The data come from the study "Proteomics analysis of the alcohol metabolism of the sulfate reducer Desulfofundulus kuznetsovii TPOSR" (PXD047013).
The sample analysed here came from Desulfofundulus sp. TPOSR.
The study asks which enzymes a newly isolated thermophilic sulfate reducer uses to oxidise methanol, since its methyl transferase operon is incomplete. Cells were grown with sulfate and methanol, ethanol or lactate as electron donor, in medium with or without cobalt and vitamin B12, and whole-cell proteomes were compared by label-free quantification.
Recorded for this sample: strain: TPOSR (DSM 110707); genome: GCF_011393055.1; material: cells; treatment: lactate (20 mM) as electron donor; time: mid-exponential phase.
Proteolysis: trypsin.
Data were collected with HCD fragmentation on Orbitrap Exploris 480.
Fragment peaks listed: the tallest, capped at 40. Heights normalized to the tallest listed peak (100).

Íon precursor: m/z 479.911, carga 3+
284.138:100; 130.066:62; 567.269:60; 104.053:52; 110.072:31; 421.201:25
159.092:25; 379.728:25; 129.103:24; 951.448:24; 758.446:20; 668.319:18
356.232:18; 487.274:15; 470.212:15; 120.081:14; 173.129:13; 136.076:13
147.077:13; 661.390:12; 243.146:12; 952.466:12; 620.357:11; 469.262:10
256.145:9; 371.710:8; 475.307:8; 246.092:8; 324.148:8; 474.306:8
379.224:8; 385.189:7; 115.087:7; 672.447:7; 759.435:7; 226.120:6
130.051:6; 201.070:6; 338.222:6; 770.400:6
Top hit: MNKLPWTPWHQ
Estimated confidence: almost certain
Modifications: none
Explained intensity: 61%
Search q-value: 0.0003
From protein: DUF499 domain-containing protein (GFC01_12375, A0A6N7ISI3)
Protein positions: 1-11
Observed mass: 1436.711 Da
Termini: one end was not made by the enzyme
Residues the ladder does not order: M1-N2, K3-L4, P5-W6
Peak annotations: {"y(1)": 147.077, "y(2)": 284.138, "y(3)": 470.212, "y(4)": 567.269, "y(5)": 668.319, "y(7)": 951.448, "b(2)": 246.092, "b(4)": 487.274, "b(6)": 770.400, "y(1)-NH3": 130.051, "b(4)-H2O": 469.262, "internal NK": 243.146, "internal WH": 324.148, "internal NKL": 356.232, "internal PWT": 385.189, "internal PWH": 421.201, "imm M": 104.053, "imm H": 110.072, "imm W": 159.092}